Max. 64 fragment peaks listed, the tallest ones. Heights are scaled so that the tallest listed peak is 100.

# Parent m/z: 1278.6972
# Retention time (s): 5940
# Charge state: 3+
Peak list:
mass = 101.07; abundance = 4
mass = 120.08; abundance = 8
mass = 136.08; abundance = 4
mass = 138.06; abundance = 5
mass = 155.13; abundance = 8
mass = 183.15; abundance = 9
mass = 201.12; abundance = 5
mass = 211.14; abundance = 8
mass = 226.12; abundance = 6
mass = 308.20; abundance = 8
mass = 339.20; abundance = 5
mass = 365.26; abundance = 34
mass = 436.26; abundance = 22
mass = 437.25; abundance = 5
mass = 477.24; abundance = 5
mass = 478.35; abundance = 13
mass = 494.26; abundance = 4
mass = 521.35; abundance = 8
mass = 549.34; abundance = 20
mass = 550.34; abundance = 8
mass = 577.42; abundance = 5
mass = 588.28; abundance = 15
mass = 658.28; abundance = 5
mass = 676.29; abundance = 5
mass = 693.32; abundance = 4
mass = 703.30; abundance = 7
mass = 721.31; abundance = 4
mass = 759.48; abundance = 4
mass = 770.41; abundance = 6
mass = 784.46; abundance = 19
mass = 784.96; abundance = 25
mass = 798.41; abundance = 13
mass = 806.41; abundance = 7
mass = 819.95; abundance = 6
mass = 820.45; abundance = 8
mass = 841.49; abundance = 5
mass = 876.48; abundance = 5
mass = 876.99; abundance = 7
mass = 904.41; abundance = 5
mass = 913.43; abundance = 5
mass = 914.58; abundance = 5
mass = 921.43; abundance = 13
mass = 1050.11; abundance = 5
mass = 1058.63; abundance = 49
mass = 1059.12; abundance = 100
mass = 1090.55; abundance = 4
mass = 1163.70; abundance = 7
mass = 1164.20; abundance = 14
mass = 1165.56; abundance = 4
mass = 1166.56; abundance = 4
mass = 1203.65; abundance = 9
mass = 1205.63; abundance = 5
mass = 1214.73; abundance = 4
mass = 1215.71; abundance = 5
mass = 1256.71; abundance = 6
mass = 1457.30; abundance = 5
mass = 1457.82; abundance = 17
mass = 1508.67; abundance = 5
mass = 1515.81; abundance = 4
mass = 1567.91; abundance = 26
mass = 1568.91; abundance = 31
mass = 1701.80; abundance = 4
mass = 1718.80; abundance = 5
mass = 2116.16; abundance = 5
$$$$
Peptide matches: {"LSSSFGNLDPFGTGQPLPPLQIPQQTAQHSIVLPLK(+8.01)": "fairly confident"}
Calculated mass: 3833.0607 Da
Precursor mass error: +2.4 ppm
Bonds covered: 14 of 35
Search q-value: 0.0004
Protein: Protein transport protein Sec31A (SEC31A, O94979)
Taxon: Homo sapiens
Annotated peaks: {"1059.12": "y19++ 13C", "1058.63": "y19++", "365.26": "y3", "1568.91": "y14 13C", "1567.91": "y14", "784.96": "y14++ 13C", "436.26": "QPLP internal", "549.34": "PPLQI internal", "784.46": "y14++", "588.28": "PFGTGQ internal", "1164.20": "y21++ 13C", "921.43": "b9", "478.35": "y4", "155.13": "y1", "120.08": "immonium F", "308.20": "PLP internal", "806.41": "b8", "1163.70": "y21++", "201.12": "b2", "914.58": "y8", "577.42": "y5", "339.20": "QPL internal", "1050.11": "y19-NH3++", "904.41": "b9-NH3", "676.29": "b7-NH3", "437.25": "HSIV internal", "1166.56": "b11 13C", "693.32": "b7", "101.07": "immonium Q", "1165.56": "b11", "1214.73": "y11", "1701.80": "b17-NH3"}

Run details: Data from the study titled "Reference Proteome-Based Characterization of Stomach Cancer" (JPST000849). Sample: Homo sapiens. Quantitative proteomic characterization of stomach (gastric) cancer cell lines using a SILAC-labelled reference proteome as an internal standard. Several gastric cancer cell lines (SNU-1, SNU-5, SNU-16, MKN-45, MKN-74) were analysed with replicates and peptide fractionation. Sample conditions: strain: SNU-1; material: cells; health: stomach cancer; fraction: fraction 7. Proteolysis: trypsin. Recorded with HCD fragmentation (instrument: Q Exactive).